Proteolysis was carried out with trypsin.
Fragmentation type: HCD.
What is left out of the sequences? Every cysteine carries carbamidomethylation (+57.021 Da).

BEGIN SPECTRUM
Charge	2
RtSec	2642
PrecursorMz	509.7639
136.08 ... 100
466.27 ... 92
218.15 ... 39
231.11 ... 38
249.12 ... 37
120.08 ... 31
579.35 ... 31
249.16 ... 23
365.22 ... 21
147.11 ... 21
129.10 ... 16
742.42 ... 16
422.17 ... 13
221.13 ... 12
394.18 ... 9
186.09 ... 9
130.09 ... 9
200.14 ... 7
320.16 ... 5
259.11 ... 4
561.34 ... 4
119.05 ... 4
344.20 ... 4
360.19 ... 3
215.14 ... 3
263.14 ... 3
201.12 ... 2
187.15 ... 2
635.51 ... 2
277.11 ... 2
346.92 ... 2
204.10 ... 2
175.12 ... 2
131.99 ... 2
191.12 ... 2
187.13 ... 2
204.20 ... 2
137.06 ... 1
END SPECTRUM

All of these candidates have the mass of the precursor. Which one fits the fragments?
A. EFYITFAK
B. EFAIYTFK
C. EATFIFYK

The answer is A.

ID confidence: high, 99%
Identified fragments:
120.08 immonium F
129.10 y1-18
130.09 y1-17
136.08 immonium Y
147.11 y1
187.15 IT-28 internal
200.14 y2-18
201.12 y2-17
215.14 IT internal
218.15 y2
249.12 a2
259.11 b2-18
277.11 b2
320.16 TFA internal
365.22 y3
422.17 b3-18
466.27 y4
561.34 y5-18
579.35 y5
742.42 y6